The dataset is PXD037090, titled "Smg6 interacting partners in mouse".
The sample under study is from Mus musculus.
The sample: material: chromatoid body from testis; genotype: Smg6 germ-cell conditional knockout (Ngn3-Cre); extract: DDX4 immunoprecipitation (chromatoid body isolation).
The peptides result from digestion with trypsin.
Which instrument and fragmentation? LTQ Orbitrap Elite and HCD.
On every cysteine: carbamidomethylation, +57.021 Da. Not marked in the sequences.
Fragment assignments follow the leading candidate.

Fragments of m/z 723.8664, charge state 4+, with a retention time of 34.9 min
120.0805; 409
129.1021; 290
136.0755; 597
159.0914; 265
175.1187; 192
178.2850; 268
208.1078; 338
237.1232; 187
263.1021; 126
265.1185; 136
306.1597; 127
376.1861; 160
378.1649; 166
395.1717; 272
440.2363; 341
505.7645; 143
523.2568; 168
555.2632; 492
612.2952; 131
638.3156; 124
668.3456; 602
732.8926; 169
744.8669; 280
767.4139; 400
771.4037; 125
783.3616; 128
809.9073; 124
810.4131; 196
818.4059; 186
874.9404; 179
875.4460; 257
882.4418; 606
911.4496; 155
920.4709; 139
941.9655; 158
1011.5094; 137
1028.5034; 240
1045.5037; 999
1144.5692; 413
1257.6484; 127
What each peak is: none
Sequence: no peptide assigned
Observed mass: 2891.436 Da